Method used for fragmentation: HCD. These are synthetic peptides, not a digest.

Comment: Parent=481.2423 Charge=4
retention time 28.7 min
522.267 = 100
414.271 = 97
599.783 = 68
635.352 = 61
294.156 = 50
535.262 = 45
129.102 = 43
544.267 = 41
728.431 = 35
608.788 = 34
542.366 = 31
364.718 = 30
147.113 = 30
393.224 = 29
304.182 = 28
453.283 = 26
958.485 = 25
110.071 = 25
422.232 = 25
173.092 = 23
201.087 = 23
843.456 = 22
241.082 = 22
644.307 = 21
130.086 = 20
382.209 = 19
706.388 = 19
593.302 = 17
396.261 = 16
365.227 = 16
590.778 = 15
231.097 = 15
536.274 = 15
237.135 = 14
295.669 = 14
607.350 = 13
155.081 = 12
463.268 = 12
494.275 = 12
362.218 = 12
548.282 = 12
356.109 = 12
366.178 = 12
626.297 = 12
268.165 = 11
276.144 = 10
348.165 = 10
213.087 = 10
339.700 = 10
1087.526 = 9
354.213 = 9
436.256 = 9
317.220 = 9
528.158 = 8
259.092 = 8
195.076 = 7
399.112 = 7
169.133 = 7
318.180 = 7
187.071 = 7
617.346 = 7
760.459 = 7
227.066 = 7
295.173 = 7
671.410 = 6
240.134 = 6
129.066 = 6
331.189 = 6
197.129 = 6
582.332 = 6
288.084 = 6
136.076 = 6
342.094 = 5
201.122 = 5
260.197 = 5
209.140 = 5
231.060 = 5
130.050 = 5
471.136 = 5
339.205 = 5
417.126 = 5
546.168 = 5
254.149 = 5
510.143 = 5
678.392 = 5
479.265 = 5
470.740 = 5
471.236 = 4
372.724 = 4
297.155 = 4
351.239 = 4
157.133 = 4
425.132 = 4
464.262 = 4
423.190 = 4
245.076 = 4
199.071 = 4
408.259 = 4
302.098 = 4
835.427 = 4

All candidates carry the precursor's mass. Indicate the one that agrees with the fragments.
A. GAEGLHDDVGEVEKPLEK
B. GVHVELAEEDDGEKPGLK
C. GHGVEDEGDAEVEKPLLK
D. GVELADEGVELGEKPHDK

Option B: GVHVELAEEDDGEKPGLK. The matched b and y ions number 2 for A, 22 for B, 2 for C and 1 for D.

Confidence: high, 99%
Peak assignments: b5 = 522.27, y4 = 414.27, y11-H2O^2+ = 599.78, b6 = 635.35, b3 = 294.16, y10-H2O^2+ = 535.26, a2 = 129.10, y10^2+ = 544.27, y7 = 728.43, y11^2+ = 608.79, y5 = 542.37, y7^2+ = 364.72, y1 = 147.11, b4 = 393.22, y9 = 958.49, Imm-H = 110.07, y8^2+ = 422.23, internal AE-CO = 173.09, internal AE = 201.09, y8 = 843.46, internal EE-H2O = 241.08, y12^2+ = 644.31, y1-NH3 = 130.09, b7 = 706.39, y4-H2O = 396.26, a4 = 365.23, internal EE-CO = 231.10, internal VH = 237.14, internal PG = 155.08, a5 = 494.28, internal HVE = 366.18, internal PGL = 268.17, b3-H2O = 276.14, internal HVE-H2O = 348.17, y10 = 1087.53, y3 = 317.22, internal EE = 259.09, b6^2+ = 318.18, internal GE = 187.07, b6-H2O = 617.35, internal ED-H2O = 227.07, y6 = 671.41, internal DDG = 288.08, y2 = 260.20, internal VH-CO = 209.14, internal DD = 231.06, internal EDDG = 417.13, a7 = 678.39, internal HVEL = 479.27, y9-H2O^2+ = 470.74, y9-NH3^2+ = 471.24, internal ED = 245.08, internal DGE = 302.10, b8 = 835.43